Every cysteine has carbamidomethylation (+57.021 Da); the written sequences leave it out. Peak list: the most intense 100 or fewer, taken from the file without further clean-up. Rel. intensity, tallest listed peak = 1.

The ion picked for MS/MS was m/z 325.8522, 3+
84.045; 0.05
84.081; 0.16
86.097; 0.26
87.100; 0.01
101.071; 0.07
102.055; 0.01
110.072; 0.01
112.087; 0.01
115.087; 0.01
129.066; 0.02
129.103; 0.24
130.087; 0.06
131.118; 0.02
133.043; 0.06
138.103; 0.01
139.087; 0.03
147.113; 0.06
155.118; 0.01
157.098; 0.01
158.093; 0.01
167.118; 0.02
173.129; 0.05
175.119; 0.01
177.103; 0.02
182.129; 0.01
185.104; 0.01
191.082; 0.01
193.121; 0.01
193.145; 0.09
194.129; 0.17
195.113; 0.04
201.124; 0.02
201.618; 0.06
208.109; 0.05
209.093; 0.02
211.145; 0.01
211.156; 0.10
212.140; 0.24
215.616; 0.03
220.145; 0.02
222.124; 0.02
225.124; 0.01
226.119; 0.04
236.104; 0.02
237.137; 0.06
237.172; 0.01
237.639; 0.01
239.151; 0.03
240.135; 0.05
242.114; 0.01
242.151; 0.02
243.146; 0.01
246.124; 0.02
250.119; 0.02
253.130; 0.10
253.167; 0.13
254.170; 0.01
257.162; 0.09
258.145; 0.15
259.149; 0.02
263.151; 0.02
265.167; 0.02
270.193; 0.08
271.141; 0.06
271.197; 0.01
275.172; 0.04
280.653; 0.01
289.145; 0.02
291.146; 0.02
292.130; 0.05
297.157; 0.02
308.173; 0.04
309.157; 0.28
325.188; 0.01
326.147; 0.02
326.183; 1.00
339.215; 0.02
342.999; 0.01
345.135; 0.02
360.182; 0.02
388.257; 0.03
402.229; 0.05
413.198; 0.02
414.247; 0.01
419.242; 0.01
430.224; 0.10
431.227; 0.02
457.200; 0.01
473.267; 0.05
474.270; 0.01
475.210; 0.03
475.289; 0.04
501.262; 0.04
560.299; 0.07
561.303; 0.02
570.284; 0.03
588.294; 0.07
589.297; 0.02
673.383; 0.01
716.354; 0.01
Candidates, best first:
#1 RLCASGALK [secure, 99%]
Modifications: only the fixed ones
Mass error: +1.7 ppm
Bond coverage: 6 of 8
Residues whose order the peaks leave open: R1-L2, G6-A7
Peak assignments: 86.097 [L/I immonium], 129.103 [y(1)-H2O], 84.081 [K-NH3 immonium], 253.167 [b(2)-NH3], 430.224 [b(3)], 270.193 [b(2)], 560.299 [a(5)], 588.294 [b(5)], 147.113 [y(1)], 133.043 [C(cam) immonium], 130.087 [y(1)-NH3], 473.267 [a(4)], 402.229 [a(3)], 501.262 [b(4)], 475.289 [y(5)], 570.284 [b(5)-H2O], 388.257 [y(4)], 215.616 [b(3)(2+)], 242.151 [internal GAL], 431.227 [b(3) iso1], 589.297 [b(5) iso1], 561.303 [a(5) iso1], 413.198 [b(3)-NH3], 254.170 [b(2)-NH3 iso1], 474.270 [a(4) iso1], 87.100 [L/I immonium iso1], 112.087 [R-NH3 immonium], 271.197 [b(2) iso1], 716.354 [b(7)]

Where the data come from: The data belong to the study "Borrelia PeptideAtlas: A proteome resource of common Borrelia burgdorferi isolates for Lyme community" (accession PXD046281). The analysed material came from Borreliella burgdorferi. Conditions of this sample: run type: fraction series; strain: B31-5A4; extract: total proteome, high pH reversed-phase fractionation; fraction: fraction 13.